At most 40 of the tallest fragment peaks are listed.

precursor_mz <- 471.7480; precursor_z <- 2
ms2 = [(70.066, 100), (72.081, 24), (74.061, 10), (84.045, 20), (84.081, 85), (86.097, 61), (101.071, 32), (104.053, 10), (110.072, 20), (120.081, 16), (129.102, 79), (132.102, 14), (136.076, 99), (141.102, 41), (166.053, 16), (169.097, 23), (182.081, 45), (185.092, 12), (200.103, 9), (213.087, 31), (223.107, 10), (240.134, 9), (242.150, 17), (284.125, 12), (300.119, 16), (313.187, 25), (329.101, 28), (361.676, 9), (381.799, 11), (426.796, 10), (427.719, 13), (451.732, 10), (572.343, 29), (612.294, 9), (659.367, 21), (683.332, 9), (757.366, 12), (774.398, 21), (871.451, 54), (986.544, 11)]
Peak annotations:
y(1)+ +L	132.102
y(5)+	572.343
y(6)+ +S	659.367
y(7)+ +D	774.398
y(8)+ +P	871.451
b(2)+ +AP	169.097
b(3)+ +D	284.125
b(7)+	683.332
y(2)-H2O+	242.150
y(7)-NH3+	757.366
y(8)-NH3++	427.719
a(2)+	141.102
internal-PDS	300.119
internal-PSK	313.187
internal-PDSPSK	612.294
imm. P	70.066
imm. Q-NH3	84.045
imm. K-NH3	84.081
imm. L/I	86.097
imm. Q	101.071
Likeliest peptide: APDSPSKQL 0.99
Elemental formula: C40H67N11O15
Theoretical neutral mass: 941.4818 Da
Precursor error: -0.4 ppm
Cleavages seen: 6 of 8
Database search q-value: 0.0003
From protein: BRCA1-associated protein (BRAP, Q7Z569)
Observed mass: 941.481 Da
Order not shown by the fragments: P5-K7

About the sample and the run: organism=Homo sapiens. Recorded for this sample: extract: MHC class I immunoprecipitated peptides. Protease treatment was omitted before the peptides were measured. Instrument = orbitrap.